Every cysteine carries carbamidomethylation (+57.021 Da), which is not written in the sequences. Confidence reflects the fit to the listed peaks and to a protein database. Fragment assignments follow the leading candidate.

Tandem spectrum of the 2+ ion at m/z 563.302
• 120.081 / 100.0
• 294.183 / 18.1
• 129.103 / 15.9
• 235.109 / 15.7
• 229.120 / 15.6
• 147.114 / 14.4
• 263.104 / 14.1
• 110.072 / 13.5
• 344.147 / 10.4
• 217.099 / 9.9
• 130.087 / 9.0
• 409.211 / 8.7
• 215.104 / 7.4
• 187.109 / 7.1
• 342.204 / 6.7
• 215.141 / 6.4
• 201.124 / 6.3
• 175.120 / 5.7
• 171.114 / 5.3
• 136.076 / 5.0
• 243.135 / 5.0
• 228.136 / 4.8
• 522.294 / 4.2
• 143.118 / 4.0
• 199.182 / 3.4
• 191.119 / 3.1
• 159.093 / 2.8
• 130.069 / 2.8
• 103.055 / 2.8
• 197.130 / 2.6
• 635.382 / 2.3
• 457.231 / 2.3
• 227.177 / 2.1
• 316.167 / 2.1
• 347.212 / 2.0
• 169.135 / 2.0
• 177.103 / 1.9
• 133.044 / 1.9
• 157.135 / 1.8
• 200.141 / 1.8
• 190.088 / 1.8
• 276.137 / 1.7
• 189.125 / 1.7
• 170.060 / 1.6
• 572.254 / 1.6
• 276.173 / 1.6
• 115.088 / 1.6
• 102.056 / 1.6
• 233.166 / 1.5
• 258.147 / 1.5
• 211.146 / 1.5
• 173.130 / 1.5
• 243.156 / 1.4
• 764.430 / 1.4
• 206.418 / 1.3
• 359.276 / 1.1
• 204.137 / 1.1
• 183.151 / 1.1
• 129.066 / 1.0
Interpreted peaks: 147.114 -> y1 | 294.183 -> y2 | 409.211 -> y3 | 522.294 -> y4 | 635.382 -> y5 | 764.430 -> y6 | 263.104 -> b2 | 129.103 -> y1-H2O | 130.087 -> y1-NH3 | 276.173 -> y2-H2O | 235.109 -> a2 | 187.109 -> internal DV-CO | 199.182 -> internal LI-CO | 201.124 -> internal VE-CO | 215.104 -> internal DV | 215.141 -> internal EL-CO | 227.177 -> internal LI | 229.120 -> internal VE | 243.135 -> internal EL | 342.204 -> internal VEL | 344.147 -> internal DVE | 457.231 -> internal DVEL | 102.056 -> imm(E) | 120.081 -> imm(F)
Top hit: FDVELIDFK, very strong
Mods: none; Calculated mass: 1124.5754 Da; Cleavages seen: 7 of 8; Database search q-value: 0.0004; Protein match: peptidylprolyl isomerase (CSKR_200709, A0A8T1MH97); Organism: Clonorchis sinensis; Precursor neutral mass: 1124.589 Da; Residues the ladder does not order: F1-D2

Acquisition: Species in the dataset: Rattus norvegicus and Clonorchis sinensis. Sample details: time: adult stage. The protease here was trypsin. MS/MS acquired on LTQ Orbitrap Elite.